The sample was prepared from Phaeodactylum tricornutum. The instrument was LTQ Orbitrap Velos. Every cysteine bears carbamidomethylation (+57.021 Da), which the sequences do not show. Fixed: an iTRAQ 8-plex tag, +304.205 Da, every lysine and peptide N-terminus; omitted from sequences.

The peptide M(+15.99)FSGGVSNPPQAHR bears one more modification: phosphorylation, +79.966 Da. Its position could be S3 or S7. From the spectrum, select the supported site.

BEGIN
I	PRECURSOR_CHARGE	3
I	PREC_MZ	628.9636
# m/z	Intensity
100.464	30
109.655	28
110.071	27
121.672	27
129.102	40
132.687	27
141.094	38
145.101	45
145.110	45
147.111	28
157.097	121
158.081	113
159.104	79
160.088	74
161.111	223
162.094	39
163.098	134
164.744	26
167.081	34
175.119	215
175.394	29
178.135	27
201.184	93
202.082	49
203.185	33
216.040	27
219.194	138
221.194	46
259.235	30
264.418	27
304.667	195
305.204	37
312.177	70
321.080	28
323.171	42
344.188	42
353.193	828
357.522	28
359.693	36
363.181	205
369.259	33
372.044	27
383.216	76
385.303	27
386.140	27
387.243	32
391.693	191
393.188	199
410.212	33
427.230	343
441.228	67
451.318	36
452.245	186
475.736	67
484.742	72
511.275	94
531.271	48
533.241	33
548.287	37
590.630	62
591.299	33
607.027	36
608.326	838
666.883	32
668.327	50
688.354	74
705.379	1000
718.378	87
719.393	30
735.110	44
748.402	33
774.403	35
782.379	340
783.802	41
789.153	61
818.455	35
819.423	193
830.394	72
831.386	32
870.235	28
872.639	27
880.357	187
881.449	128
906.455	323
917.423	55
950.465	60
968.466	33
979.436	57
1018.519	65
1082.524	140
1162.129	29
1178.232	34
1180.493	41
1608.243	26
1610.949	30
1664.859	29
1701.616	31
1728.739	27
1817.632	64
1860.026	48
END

Position of the modification: S3. Written out: M(+15.99)FS(+79.97)GGVSNPPQAHR. Looking at b5+ at 880.357, y8+ at 906.455 and b6+ at 979.436, the match is with S3, not with S7.

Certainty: 99%
Annotated peaks: 175.12 (y1+), 312.18 (y2+), 383.22 (y3+), 511.28 (y4+), 608.33 (y5+), 304.67 (y5++), 705.38 (y6+), 353.19 (y6++), 819.42 (y7+), 410.21 (y7++), 906.46 (y8+), 452.25 (b1+), 880.36 (b5+), 979.44 (b6+), 1180.49 (b8+), 591.30 (y5-NH3+), 688.35 (y6-NH3+), 782.38 (b5-H3PO4+), 881.45 (b6-H3PO4+), 1082.52 (b8-H3PO4+), 129.10 (internal-GV-CO), 157.10 (internal-GV), 202.08 (internal-SN), 323.17 (internal-PPQ), 531.27 (internal-PPQAH), 110.07 (immonium H)